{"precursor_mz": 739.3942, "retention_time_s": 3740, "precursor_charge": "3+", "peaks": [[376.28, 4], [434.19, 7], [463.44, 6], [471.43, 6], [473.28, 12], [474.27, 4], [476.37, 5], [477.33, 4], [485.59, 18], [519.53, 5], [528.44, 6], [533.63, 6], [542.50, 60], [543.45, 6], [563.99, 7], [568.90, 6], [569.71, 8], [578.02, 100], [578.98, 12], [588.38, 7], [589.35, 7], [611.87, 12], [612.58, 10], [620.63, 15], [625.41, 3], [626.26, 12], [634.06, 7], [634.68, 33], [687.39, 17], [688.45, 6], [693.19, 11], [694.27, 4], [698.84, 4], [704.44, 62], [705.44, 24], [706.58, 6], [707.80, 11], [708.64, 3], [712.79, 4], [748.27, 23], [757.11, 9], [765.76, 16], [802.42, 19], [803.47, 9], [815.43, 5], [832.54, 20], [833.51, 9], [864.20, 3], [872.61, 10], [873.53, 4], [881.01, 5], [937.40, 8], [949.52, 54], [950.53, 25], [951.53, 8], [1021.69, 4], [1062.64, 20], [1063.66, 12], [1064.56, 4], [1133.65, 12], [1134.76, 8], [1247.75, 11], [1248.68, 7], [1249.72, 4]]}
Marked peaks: [(473.28, "y(4)"), (474.27, "y(4) isotope"), (476.37, "b(2)"), (485.59, "b(6) 2+"), (542.50, "b(7) 2+"), (568.90, "b(8)-H2O 2+"), (578.02, "b(8) 2+"), (588.38, "y(5)"), (625.41, "b(9)-H2O 2+"), (634.68, "b(9) 2+"), (687.39, "y(6)"), (688.45, "y(6) isotope"), (693.19, "y(12) 2+"), (704.44, "b(4)"), (705.44, "b(4) isotope"), (707.80, "b(10) 2+"), (757.11, "y(13) 2+"), (765.76, "b(11) 2+"), (802.42, "y(7)"), (803.47, "y(7) isotope"), (832.54, "b(5)"), (833.51, "b(5) isotope"), (872.61, "b(13) 2+"), (949.52, "y(8)"), (950.53, "y(8) isotope"), (1021.69, "b(16) 2+"), (1062.64, "y(9)"), (1063.66, "y(9) isotope"), (1133.65, "y(10)"), (1134.76, "y(10) isotope"), (1247.75, "y(11)"), (1248.68, "y(11) isotope")]
Peptide: [TMT6plex]-VFLDQHNAIFDVDQVAR
Reliability: very strong, 99%
Mass error: +0.9 ppm | Intensity explained: 74% | Bonds covered: 12 of 16 | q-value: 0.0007 | Order not fixed by the main ion series: V1-F2, L3-D4, Q14-A16

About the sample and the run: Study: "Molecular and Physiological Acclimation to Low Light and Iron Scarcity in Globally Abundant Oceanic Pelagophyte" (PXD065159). organism=Pelagomonas calceolata. Digest: trypsin. The fragmentation method was CID, and the measurements were made on LTQ Orbitrap Velos. Fragments were measured at unit resolution, so match them within 0.5 m/z.